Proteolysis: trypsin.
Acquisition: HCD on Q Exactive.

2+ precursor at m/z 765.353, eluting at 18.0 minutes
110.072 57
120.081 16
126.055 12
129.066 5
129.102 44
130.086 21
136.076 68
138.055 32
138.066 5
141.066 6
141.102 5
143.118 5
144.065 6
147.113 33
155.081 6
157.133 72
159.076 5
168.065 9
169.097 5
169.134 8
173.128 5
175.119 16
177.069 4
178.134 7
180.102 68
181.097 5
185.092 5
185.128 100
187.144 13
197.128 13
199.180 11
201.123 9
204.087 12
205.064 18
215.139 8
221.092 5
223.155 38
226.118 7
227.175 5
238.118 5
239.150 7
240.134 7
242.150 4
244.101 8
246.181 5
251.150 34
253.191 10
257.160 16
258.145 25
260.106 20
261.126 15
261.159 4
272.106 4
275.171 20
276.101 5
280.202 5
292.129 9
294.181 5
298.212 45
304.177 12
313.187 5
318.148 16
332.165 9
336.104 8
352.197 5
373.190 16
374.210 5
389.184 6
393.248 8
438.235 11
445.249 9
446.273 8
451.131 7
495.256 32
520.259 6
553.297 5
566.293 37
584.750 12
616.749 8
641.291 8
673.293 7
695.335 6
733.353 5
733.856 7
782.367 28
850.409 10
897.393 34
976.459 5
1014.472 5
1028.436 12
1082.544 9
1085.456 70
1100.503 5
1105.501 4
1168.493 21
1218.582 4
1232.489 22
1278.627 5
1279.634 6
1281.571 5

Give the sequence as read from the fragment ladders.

With a charge of 2+, the precursor at m/z 765.353 amounts to 1528.691 Da as a neutral molecule.

Here is the y series, read from the C-terminus and starting from water plus a proton (19.018):
y1 147.113: +128.095 = K
y2 275.171: +128.058 = Q
y3 438.235: +163.064 = Y
y4 495.256: +57.021 = G
y5 566.293: +71.037 = A
y6 695.335: +129.042 = E
y7 782.367: +87.032 = S
y8 897.393: +115.026 = D
y9 1028.436: +131.043 = M
y10 1085.456: +57.020 = G
y11 1232.489: +147.033 = M(+15.99)
Gap between the last y ion and the whole peptide (MH+): 297.21 = residues not identified by this step

From the N-terminus, the b series, with one proton (1.007) as its origin:
b2 185.128: +184.121 = a gap consistent with A + L/I
b3 298.212: +113.084 = L/I
b4 445.249: +147.037 = M(+15.99)

Together the steps give [184.121 Da]LM(+15.99)GMDSEAGYQK, with each open stretch written as its mass. Any L could be I.

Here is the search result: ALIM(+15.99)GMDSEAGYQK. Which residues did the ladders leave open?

184.121 Da is AL, whose residues add up to 184.121.
The peptide's calculated mass is 1528.690 Da.

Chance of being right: 0.99
Identified fragments:
y1: 147.113
y2: 275.171
y3: 438.235
y4: 495.256
y5: 566.293
y6: 695.335
y7: 782.367
y8: 897.393
y9: 1028.436
y10: 1085.456
y11: 1232.489
y11^2: 616.749
y12^2: 673.293
b2: 185.128
b3: 298.212
b4: 445.249
y1-18: 129.102
y1-17: 130.086
y2-18: 257.160
y2-17: 258.145
y11-64: 1168.493
y11-64^2: 584.750
y12-64: 1281.571
y12-64^2: 641.291
b3-18: 280.202
a2: 157.133
p-64^2: 733.353
internal AG: 129.066
internal M(+15.99)G-28: 177.069
internal LI-28: 199.180
internal M(+15.99)G: 205.064
internal GY: 221.092
internal LI: 227.175
internal IM(+15.99): 261.126
internal YQ: 292.129
internal IM(+15.99)G: 318.148
internal M(+15.99)GM: 336.104
internal LIM(+15.99): 374.210
internal M(+15.99)GMD: 451.131
imm. Y: 136.076
p-64^2 13C: 733.856